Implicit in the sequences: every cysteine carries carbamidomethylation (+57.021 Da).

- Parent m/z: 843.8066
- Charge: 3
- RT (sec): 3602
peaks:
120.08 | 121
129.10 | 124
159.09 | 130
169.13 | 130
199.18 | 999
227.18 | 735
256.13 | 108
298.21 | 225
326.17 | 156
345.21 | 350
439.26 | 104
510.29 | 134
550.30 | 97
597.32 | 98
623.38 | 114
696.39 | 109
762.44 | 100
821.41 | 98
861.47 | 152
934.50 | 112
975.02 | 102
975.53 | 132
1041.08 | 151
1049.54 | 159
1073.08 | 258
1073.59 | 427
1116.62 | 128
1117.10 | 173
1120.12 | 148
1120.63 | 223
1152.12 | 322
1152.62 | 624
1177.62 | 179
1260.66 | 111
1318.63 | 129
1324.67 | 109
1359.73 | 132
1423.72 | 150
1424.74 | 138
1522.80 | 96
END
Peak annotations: 345.21 [y3] | 821.41 [y7] | 934.50 [y8] | 1049.54 [y9] | 1177.62 [y10] | 1324.67 [y11] | 1423.72 [y12] | 1522.80 [y13] | 975.02 [y17++] | 1073.08 [y19++] | 1116.62 [y20++] | 1152.12 [y21++] | 227.18 [b2] | 298.21 [b3] | 129.10 [y1-H2O] | 1260.66 [y11-CH4SO] | 1359.73 [y12-CH4SO] | 1041.08 [y19-CH4SO++] | 1120.12 [y21-CH4SO++] | 199.18 [a2] | 256.13 [int(ASP)] | 326.17 [int(PVE)] | 439.26 [int(PVEL)] | 510.29 [int(PVELA)] | 623.38 [int(PVELAL)] | 120.08 [immonium F] | 975.53 [y17++ isotope] | 1073.59 [y19++ isotope] | 1120.63 [y21-CH4SO++ isotope] | 1152.62 [y21++ isotope]
Putative IDs:
#1 ILASPVELALVVM(ox)KDLSQNFPTK [very strong]
Precursor error: +2.2 ppm; Explained intensity: 84%; Backbone bonds with an ion: 12 of 22; Species: Homo sapiens; Neutral mass: 2528.398 Da; Order not shown by the fragments: P5-V6, E7-L10, S17-F20, P21-K23

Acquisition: Origin (species): Homo sapiens. The digesting enzyme was trypsin. Ion dissociation was performed by HCD.